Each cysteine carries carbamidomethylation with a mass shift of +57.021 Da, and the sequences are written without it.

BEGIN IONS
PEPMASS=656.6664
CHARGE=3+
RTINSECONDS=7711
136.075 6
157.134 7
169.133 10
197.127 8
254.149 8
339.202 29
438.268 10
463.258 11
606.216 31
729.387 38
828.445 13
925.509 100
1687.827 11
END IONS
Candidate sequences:
- CTDTGAPIQVPVGPETLGR (confidence 60%)
Interpreted peaks:
* 169.13 = int(VP-CO)
* 197.13 = int(VP)
* 254.15 = int(PVG)
* 339.20 = int(PIQ)
* 438.27 = int(PIQV)
* 463.26 = y9^2
* 606.22 = b6
* 729.39 = y7
* 925.51 = y9

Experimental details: Experimental condition: organism: Thalassiosira pseudonana; strain: CCMP1335; material: whole cells; treatment: zinc added (no cobalt); time: log phase; medium: EDTA-buffered trace metal seawater medium. Digestion of the proteins employed trypsin. The experiment used Q Exactive as its mass spectrometer.